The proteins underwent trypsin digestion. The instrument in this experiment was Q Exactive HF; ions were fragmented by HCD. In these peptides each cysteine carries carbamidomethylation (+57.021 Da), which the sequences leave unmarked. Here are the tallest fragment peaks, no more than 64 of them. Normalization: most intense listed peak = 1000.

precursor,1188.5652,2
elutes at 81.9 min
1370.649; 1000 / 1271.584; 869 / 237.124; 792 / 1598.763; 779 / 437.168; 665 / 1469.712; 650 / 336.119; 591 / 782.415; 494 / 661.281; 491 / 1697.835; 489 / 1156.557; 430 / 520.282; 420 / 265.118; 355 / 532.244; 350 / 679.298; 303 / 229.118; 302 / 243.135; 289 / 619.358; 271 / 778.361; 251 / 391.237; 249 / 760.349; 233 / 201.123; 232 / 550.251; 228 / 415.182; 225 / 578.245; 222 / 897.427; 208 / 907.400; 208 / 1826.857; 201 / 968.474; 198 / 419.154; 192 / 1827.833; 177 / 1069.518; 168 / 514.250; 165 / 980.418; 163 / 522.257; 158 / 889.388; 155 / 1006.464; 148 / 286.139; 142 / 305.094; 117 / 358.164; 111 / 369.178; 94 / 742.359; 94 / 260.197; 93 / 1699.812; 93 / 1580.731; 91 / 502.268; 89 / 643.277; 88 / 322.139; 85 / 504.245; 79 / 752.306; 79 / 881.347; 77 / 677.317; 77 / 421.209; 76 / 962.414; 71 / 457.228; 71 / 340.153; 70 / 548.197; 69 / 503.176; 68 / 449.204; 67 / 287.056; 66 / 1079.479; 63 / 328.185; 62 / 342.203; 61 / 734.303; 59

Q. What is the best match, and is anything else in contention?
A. TYGDLEVEVVDSTADYVEMLK
Confidence: confident, 99%

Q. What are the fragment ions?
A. 260.197: y2 +LK, 391.237: y3 +M, 520.282: y4 +E, 619.358: y5 +V, 782.415: y6 +Y, 897.427: y7 +D, 968.474: y8 +A, 1069.518: y9 +T, 1156.557: y10 +S, 1271.584: y11 +D, 1370.649: y12 +V, 1469.712: y13 +V, 1598.763: y14 +E, 1697.835: y15 +V, 1826.857: y16 +E, 265.118: b2 +TY, 322.139: b3 +G, 437.168: b4 +D, 550.251: b5 +L, 679.298: b6 +E, 778.361: b7 +V, 907.400: b8 +E, 1006.464: b9 +V, 502.268: y4-H2O, 677.317: y12-NH3 2+, 1580.731: y14-H2O, 419.154: b4-H2O, 532.244: b5-H2O, 661.281: b6-H2O, 760.349: b7-H2O, 889.388: b8-H2O, 237.124: a2, 522.257: a5, 201.123: int(DL-CO), 229.118: int(DL), 243.135: int(LE), 286.139: int(GDL), 328.185: int(VEV), 336.119: int(YGD), 340.153: int(DLE-H2O), 342.203: int(LEV), 358.164: int(DLE), 415.182: int(GDLE), 449.204: int(YGDL), 457.228: int(DLEV)